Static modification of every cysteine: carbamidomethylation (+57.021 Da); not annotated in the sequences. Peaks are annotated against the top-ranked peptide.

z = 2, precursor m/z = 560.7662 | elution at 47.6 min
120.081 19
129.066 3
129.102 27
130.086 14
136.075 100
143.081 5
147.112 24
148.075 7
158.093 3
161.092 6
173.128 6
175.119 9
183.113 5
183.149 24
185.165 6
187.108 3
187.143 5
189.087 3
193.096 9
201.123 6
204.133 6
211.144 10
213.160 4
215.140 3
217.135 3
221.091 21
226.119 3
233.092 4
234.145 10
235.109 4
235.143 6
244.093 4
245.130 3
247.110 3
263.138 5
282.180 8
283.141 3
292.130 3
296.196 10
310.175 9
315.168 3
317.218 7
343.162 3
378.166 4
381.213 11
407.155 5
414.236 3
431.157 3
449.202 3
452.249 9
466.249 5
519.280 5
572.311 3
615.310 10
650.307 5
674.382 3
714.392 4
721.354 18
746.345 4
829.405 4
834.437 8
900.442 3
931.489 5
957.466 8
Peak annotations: 147.112 is y1 | 234.145 is y2 | 381.213 is y3 | 452.249 is y4 | 615.310 is y5 | 829.405 is y7 | 900.442 is y8 | 957.466 is y9 | 221.091 is b2 | 292.130 is b3 | 407.155 is b4 | 129.102 is y1-H2O | 130.086 is y1-NH3 | 193.096 is a2 | 129.066 is int. GA | 235.109 is int. YA | 235.143 is int. VY-CO | 244.093 is int. GAD | 263.138 is int. VY | 343.162 is int. GADV | 378.166 is int. DVY | 449.202 is int. ADVY | 120.081 is imm(F) | 136.075 is imm(Y)
Likeliest peptide: YGADVYAFSK
Reliability: 0.99
Next best: n/a
Modified residues: none
Molecular formula: C53H73N11O16
Theoretical neutral mass: 1119.5237 Da
Mass error: -5.2 ppm
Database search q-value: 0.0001
Protein's organism: Mus musculus
Precursor neutral mass: 1119.518 Da
Order taken from the database: none
Further peaks fit a co-eluting peptide: STPLAMSDLGK, 2+, precursor 560.29. Ions: 189.087 is b2 | 204.133 is y2 | 317.218 is y3 | 519.280 is y5 | 721.354 is y7 | 834.437 is y8 | 931.489 is y9

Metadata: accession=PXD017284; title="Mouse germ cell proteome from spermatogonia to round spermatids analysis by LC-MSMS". Taxon: Mus musculus. Sample conditions: material: male germ cells; fraction: fraction 2. Cleaved with trypsin. Spectra from Q Exactive HF, fragmentation method HCD.